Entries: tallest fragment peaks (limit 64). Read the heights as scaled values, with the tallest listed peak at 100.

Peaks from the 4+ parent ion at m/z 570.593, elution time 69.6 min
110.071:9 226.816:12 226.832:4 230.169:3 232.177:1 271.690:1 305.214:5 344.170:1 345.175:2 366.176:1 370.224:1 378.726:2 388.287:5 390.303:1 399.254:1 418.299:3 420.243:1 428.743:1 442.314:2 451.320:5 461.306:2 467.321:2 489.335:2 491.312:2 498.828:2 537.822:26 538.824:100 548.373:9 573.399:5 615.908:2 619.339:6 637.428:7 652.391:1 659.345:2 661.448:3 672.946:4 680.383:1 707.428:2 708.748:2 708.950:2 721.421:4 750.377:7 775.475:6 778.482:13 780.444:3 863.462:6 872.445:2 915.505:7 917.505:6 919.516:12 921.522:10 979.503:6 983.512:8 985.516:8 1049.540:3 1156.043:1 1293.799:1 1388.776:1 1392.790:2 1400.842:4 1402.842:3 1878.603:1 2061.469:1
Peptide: [TMTpro]-AENMLWHK[TMTpro]LPK[TMTpro] (0.90)
Molecular formula: C87[13C]21H174N20[15N]6O24S
Matched intensity: 15%
Bonds covered: 6 of 10
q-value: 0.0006
Order not fixed by the main ion series: A1-N3, H7-L9
What each peak is: 451.320 [y1], 548.373 [y2], 615.908 [y5²⁺], 708.950 [y6²⁺], 619.339 [b3], 750.377 [b4], 863.462 [b5], 1049.540 [b6], 110.071 [immonium H], 305.214 [tag ion]

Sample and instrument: Protease used: trypsin. The data come from Orbitrap Fusion Lumos.